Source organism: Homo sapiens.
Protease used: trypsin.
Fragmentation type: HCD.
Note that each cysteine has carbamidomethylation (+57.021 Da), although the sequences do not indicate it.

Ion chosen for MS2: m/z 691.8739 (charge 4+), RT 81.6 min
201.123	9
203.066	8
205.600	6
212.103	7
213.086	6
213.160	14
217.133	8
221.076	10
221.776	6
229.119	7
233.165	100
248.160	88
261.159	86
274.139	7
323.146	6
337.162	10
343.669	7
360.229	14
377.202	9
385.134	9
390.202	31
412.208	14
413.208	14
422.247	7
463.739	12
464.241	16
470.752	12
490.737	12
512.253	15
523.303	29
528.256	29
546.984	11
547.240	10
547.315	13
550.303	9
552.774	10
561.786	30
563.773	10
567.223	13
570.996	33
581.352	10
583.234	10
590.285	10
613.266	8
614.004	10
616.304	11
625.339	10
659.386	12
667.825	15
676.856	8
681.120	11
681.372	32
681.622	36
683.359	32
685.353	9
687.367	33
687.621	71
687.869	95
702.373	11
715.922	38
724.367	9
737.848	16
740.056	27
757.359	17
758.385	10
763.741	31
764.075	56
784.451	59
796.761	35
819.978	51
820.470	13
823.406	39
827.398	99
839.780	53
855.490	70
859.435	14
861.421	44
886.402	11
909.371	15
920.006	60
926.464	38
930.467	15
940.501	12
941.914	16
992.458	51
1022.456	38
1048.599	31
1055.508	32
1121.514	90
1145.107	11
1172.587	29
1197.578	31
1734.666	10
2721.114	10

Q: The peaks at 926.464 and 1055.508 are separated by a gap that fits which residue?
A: A gap of 129.044 fits glutamate (E), residue mass 129.043.

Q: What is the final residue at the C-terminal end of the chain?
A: K, lysine.

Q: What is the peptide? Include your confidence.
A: [Carbamyl]-TLRDSPNVEAAHLARPIYGLAVETK [almost certain]

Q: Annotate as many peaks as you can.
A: VE-CO internal 201.12, DS internal 203.07, PN internal 212.10, VE internal 229.12, y2 248.16, y3 377.20, b8²⁺ 463.74, b4-NH3 512.25, y14³⁺ 523.30, b9²⁺ 528.26, y15³⁺ 546.98, y5 547.32, b10²⁺ 563.77, b11-H2O²⁺ 590.29, b5 616.30, y12²⁺ 659.39, b12²⁺ 667.83, b18³⁺ 683.36, precursor-H2O⁴⁺ 687.37, precursor-NH3⁴⁺ 687.62, precursor-NH3⁴⁺+i 687.87, b19³⁺ 702.37, y13²⁺ 715.92, b13²⁺ 724.37, b20³⁺ 740.06, b21³⁺ 763.74, b21³⁺+i 764.08, y14²⁺ 784.45, b22³⁺ 796.76, y15²⁺ 819.98, b7 827.40, b23³⁺ 839.78, y16²⁺ 855.49, y17²⁺ 920.01, b8 926.46, b9 1055.51, b21²⁺ 1145.11, b11 1197.58

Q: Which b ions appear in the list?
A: b5, b7, b8, b9, b10, b11, b12, b13, b18, b19, b20, b21, b22 and b23.